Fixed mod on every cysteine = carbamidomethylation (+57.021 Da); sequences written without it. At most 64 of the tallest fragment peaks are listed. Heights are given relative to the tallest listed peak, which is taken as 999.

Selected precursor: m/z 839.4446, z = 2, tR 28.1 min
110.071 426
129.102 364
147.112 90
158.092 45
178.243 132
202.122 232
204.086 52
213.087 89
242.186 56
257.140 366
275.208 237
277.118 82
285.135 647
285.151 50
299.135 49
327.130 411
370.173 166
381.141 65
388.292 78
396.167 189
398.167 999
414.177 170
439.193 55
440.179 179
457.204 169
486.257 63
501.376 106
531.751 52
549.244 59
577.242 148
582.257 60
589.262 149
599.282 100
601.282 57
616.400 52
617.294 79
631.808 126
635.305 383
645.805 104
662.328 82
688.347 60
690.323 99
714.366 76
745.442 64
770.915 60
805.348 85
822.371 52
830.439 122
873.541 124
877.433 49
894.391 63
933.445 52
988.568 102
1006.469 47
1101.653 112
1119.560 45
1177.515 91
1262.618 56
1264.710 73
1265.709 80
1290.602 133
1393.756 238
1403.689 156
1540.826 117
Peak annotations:
147.112,y1 +K
275.208,y2 +K
388.292,y3 +I
501.376,y4 +I
616.400,y5 +D
745.442,y6 +E
873.541,y7 +K
988.568,y8 +D
1101.653,y9 +I
1264.710,y10 +Y
1393.756,y11 +E
1540.826,y12 +F
770.915,y12^2
285.135,b2 +HF
414.177,b3 +E
577.242,b4 +Y
690.323,b5 +I
805.348,b6 +D
933.445,b7 +K
531.751,b8^2 +E
1177.515,b9 +D
589.262,b9^2
1290.602,b10 +I
645.805,b10^2
1403.689,b11 +I
129.102,y1-18
396.167,b3-18
257.140,a2
549.244,a4
662.328,a5
830.439,parent-18^2
242.186,int. IK
277.118,int. FE
440.179,int. FEY
486.257,int. IDKE
110.071,H immonium
1265.709,y10+i
Interpretation: HFEYIDKEDIIKK [99%]
Modifications: none; Monoisotopic mass: 1676.8774 Da; Cleavages seen: 12 of 12; Order not shown by the fragments: none

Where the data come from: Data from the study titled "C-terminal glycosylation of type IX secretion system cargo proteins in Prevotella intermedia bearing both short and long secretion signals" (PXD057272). This one is from Prevotella intermedia ATCC 25611 = DSM 20706. Conditions of this sample: strain: ATCC 25611; medium: brain-heart infusion and tryptic soy broth with hemin, vitamin K and cysteine; time: 24 h growth. Protein cleavage by trypsin. The spectra were recorded on Orbitrap Fusion Lumos.